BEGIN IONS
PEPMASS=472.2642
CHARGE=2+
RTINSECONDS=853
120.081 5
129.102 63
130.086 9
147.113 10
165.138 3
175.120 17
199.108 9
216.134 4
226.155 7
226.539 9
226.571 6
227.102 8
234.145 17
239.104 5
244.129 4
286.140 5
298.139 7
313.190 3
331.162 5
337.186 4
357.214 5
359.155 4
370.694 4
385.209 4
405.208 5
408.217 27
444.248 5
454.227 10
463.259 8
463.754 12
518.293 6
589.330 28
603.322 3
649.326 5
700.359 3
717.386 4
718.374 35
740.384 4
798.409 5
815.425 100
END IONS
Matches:
- KPEALTER - very high, 99%
Elemental formula: C40H70N12O14 | Share of listed intensity explained: 59% | Cleavages seen: 6 of 7 | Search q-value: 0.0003 | Organism: Fervidobacterium pennivorans | Order taken from the database: T6-E7
Fragment matches: 175.120 [y1], 405.208 [y3], 518.293 [y4], 589.330 [y5], 718.374 [y6], 815.425 [y7], 408.217 [y7++], 226.155 [b2], 385.209 [b7++], 700.359 [y6-H2O], 337.186 [b3-H2O], 463.259 [p-H2O++], 463.754 [p-NH3++], 199.108 [int(PE-CO)], 227.102 [int(PE)], 298.139 [int(PEA)]

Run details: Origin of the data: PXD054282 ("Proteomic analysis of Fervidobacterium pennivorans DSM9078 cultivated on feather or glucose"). Sample: Fervidobacterium pennivorans DSM 9078. Experimental condition: strain: DSM 9078; genome: CP003260. The peptides come from proteins digested with trypsin. Mass spectrometer: Orbitrap Exploris 480.